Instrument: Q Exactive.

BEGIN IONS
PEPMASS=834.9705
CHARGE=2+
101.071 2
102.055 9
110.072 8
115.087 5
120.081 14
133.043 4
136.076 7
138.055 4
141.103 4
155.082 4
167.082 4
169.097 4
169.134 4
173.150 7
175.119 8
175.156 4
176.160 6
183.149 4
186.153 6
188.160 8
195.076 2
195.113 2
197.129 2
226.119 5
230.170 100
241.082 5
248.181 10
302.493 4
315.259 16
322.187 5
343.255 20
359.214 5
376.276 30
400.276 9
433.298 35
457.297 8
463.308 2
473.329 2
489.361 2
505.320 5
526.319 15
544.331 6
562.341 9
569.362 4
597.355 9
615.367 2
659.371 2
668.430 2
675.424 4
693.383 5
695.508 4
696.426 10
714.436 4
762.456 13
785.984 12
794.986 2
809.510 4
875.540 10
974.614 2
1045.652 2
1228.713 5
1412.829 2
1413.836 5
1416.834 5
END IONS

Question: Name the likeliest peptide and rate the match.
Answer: [TMT6plex]-LGGS[Phospho]AVISLEGK[TMT6plex] (99%)

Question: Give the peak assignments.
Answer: imm E (102.055), cleaved tag (230.170), a1 (315.259), b1 (343.255), y1 (376.276), b2 (400.276), y2 (433.298), b3 (457.297), b4-H3PO4 (526.319), y3-H2O (544.331), y3 (562.341), b5-H3PO4 (597.355), y4 (675.424), b6-H3PO4 (696.426), y5 (762.456), precursor-H3PO4^2 (785.984), b7-H3PO4 (809.510), y6 (875.540), y7 (974.614), y8 (1045.652), y11-H3PO4 (1228.713)

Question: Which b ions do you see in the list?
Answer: b1, b2 and b3.

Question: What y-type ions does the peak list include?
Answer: y1, y2, y3, y4, y5, y6, y7 and y8.

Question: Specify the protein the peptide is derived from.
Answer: Cofilin-1 (CFL1, P23528), residues 153 to 164.

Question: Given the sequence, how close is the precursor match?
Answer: The calculated m/z equals 834.9705; accordingly, the error equals 0.0 ppm.